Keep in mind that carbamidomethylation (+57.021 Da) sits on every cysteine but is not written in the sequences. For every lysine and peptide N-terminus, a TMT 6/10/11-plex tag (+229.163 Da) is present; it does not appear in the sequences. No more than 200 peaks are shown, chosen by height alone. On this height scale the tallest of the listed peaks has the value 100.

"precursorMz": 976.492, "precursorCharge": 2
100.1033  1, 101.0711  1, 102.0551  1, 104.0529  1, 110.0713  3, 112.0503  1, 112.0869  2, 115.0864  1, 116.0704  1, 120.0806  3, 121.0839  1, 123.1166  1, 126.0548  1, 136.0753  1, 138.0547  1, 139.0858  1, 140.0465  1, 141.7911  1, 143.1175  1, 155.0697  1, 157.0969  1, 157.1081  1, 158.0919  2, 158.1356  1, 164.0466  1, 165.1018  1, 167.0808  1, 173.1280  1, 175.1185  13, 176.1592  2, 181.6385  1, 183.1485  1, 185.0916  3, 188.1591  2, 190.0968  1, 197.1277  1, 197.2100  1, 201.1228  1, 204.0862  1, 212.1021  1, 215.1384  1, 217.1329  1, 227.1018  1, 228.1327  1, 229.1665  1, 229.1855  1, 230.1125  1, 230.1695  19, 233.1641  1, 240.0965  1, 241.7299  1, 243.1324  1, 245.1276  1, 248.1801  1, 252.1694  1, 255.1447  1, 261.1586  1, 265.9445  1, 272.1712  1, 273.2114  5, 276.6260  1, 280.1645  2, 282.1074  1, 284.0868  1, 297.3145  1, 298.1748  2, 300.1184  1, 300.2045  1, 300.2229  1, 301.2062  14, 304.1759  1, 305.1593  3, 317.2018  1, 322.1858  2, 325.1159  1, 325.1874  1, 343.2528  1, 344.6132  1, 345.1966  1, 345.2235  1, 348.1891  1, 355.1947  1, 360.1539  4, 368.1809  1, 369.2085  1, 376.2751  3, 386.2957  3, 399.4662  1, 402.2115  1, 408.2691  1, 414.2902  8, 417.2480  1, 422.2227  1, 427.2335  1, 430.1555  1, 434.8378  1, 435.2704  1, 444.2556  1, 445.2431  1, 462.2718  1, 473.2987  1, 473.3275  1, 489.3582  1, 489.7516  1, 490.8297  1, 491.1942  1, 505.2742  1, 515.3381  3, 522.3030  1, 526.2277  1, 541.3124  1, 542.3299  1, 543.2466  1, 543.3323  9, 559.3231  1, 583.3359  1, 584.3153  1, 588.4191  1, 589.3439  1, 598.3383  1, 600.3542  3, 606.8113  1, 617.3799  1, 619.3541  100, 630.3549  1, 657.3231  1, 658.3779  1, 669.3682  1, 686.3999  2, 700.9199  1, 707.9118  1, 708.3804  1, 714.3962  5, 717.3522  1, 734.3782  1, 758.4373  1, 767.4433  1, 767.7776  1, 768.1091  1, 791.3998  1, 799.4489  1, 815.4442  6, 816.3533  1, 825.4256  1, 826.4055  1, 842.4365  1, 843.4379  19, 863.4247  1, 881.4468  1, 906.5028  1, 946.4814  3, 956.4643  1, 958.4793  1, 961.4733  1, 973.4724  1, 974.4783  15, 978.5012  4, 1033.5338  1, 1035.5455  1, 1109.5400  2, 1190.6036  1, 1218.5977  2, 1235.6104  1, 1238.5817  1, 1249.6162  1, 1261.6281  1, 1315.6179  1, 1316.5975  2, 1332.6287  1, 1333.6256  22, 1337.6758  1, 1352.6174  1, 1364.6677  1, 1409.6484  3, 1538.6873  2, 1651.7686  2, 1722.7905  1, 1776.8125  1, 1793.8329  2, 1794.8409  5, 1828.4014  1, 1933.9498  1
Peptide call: ALEGNEMPFDPSLFR
Confidence: very high, 99%
Modified residues: only the fixed ones | Theoretical neutral mass: 1950.9712 Da | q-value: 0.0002 | Source protein: Cacna1a (A0A6M5K8W8) | Location: 1230-1244 | Taxon: Nematostella vectensis | Order not shown by the fragments: none
Assigned peaks: 175.1185 is y1, 322.1858 is y2, 435.2704 is y3, 522.3030 is y4, 619.3541 is y5, 734.3782 is y6, 881.4468 is y7, 978.5012 is y8, 489.7516 is y8++, 1109.5400 is y9, 1238.5817 is y10, 1352.6174 is y11, 1409.6484 is y12, 1538.6873 is y13, 1651.7686 is y14, 301.2062 is b1, 414.2902 is b2, 543.3323 is b3, 600.3542 is b4, 714.3962 is b5, 843.4379 is b6, 974.4783 is b7, 1218.5977 is b9, 1333.6256 is b10, 157.1081 is y1-H2O, 158.0919 is y1-NH3, 304.1759 is y2-H2O, 305.1593 is y2-NH3, 505.2742 is y4-NH3, 717.3522 is y6-NH3, 961.4733 is y8-NH3, 825.4256 is b6-H2O, 956.4643 is b7-H2O, 1315.6179 is b10-H2O, 1316.5975 is b10-NH3, 273.2114 is a1, 386.2957 is a2, 515.3381 is a3, 686.3999 is a5, 815.4442 is a6, 946.4814 is a7, 1190.6036 is a9, 157.0969 is int(PS-CO), 167.0808 is int(PS-H2O), 173.1280 is int(SL-CO), 185.0916 is int(PS), 201.1228 is int(SL), 215.1384 is int(LE-CO), 217.1329 is int(PF-CO), 233.1641 is int(LF-CO), 243.1324 is int(LE), 245.1276 is int(PF), 261.1586 is int(LF), 280.1645 is int(PSL-H2O), 282.1074 is int(DPS-H2O), 298.1748 is int(PSL), 300.1184 is int(DPS), 348.1891 is int(SLF), 360.1539 is int(PFD), 430.1555 is int(EGNE), 445.2431 is int(PSLF), 491.1942 is int(MPFD), 657.3231 is int(PFDPSL), 102.0551 is immonium E, 104.0529 is immonium M, 112.0869 is immonium R-NH3, 120.0806 is immonium F, 230.1695 is whole tag, 121.0839 is immonium F iso1

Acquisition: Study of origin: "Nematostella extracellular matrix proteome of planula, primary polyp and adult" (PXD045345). The sample was obtained from Nematostella vectensis. Conditions of this sample: material: decellularized mesoglea (extracellular matrix). Protease used: trypsin. The peptides were measured on Q Exactive.